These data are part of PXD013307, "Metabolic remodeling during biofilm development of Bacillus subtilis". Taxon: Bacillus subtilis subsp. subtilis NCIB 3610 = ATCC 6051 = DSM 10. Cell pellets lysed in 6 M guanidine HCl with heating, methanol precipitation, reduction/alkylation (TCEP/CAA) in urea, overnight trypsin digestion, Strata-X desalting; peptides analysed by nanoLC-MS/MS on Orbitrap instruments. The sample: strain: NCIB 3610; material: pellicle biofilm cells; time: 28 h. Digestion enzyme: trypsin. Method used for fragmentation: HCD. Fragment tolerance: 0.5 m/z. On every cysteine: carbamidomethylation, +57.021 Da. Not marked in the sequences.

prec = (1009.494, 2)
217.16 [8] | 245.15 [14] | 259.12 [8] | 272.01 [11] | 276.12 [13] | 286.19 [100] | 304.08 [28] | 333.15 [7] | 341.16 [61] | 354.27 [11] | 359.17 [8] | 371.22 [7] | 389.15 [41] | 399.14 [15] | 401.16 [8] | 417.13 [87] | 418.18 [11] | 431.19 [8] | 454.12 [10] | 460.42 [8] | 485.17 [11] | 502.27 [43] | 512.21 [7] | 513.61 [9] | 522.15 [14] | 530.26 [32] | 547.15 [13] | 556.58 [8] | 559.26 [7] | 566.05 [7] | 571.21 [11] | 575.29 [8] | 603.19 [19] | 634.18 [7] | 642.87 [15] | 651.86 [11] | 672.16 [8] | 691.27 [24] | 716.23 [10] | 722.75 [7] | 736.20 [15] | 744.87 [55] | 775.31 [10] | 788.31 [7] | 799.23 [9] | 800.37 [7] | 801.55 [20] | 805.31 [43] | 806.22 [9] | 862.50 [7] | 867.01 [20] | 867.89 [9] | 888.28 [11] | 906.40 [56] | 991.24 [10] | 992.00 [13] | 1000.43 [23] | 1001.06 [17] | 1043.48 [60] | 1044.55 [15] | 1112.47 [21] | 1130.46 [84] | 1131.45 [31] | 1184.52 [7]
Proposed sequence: IGDMIWTASHTNGSSAITR
Confidence: 99%
Mods: none
Explained intensity: 68%
Bonds covered: 14 of 18
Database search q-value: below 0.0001
Source protein: Type II restriction enzyme BsuMI component YdiR (ydiR, O35025)
Protein positions: 215-233
Observed mass: 2016.973 Da
Order not shown by the fragments: I1-D3, T7-A8, T18-R19
Fragment annotation: 286.19: b3 | 417.13: b4 | 1130.46: y11 | 1043.48: y10 | 906.40: y9 | 744.87: y14++ | 805.31: y8 | 389.15: y3 | 530.26: b5 | 1131.45: y11 iso1 | 691.27: y7 | 1000.43: parent-H2O++ | 1112.47: b10 | 867.01: y16++ | 801.55: y15++ | 1044.55: y10 iso1 | 399.14: b4-H2O | 642.87: y13-H2O++ | 522.15: y10++ | 276.12: y2 | 547.15: y5 | 418.18: b4 iso1 | 651.86: y13++ | 888.28: b8 | 716.23: b6 | 806.22: y8 iso1 | 259.12: y2-NH3 | 460.42: y4 | 634.18: y6 | 371.22: y3-H2O | 512.21: b5-H2O | 788.31: y8-NH3 | 1184.52: y12-NH3